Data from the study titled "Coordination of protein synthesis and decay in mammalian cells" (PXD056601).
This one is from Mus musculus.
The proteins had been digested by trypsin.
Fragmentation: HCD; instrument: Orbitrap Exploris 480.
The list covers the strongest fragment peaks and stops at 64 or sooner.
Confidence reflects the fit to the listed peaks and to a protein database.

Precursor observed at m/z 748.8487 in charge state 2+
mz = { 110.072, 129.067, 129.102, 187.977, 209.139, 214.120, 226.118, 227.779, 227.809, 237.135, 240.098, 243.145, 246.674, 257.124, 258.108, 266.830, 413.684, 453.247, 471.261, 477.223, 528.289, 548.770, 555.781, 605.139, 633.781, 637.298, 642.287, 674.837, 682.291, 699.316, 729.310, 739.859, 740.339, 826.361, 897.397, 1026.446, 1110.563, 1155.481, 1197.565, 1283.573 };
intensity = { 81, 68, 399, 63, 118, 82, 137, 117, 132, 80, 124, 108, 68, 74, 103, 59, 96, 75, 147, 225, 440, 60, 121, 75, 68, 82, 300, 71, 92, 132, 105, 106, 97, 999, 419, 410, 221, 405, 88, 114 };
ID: VNKEEAPHDC(cam)AAR [0.99]
Mods: carbamidomethylation on C10
Precursor mass error: -0.6 ppm
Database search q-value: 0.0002
Organism: Mus musculus
Measured neutral mass: 1495.683 Da
Residues the ladder does not order: H8-D9, C10-R13
Fragment annotation: imm. H (110.072) | b2 (214.120) | int(NK) (243.145) | y7²⁺ (413.684) | b4-H2O (453.247) | b4 (471.261) | y4 (477.223) | y11-NH3²⁺ (633.781) | y11²⁺ (642.287) | y12²⁺ (699.316) | y6 (729.310) | precursor-NH3²⁺ (740.339) | y7 (826.361) | y8 (897.397) | y9 (1026.446) | y10 (1155.481) | y11 (1283.573)